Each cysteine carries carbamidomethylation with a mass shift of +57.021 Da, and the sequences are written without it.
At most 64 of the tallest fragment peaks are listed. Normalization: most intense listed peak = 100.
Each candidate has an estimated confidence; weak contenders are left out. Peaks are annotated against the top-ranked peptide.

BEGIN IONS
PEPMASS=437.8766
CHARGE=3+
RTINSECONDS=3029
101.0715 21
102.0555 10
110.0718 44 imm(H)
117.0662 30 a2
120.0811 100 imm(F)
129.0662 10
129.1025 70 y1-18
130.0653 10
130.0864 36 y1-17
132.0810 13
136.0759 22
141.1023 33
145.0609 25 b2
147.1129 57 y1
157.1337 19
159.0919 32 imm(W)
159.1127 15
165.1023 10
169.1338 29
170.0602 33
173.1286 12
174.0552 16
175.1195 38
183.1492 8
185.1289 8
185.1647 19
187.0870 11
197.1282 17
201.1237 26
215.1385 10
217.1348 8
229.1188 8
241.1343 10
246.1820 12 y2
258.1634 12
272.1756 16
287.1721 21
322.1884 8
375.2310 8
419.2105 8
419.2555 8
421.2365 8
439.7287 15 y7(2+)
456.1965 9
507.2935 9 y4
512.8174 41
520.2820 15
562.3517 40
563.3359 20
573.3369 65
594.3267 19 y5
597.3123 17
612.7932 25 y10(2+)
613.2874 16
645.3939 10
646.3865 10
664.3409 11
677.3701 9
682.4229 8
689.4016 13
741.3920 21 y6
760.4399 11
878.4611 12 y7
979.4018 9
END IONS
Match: SGAW(diox)HFSFNVK
Conf.: 0.90
Alternatives: n/a
Modified residues: dioxidation on W4; Calculated monoisotopic mass: 1310.6044 Da; Bond coverage: 8 of 10; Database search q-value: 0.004; Neutral mass: 1310.608 Da; Residues the ladder does not order: A3-W4, F8-N9

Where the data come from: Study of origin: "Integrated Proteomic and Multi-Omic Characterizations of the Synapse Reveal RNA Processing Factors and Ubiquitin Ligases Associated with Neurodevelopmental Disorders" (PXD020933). The study's record names Homo sapiens and Mus musculus. Sample conditions: strain: hiPSC-derived induced neurons; material: induced neurons; time: 3 weeks; extract: postsynaptic density fraction. The protease here was trypsin. MS2 spectra: HCD, acquired on Q Exactive.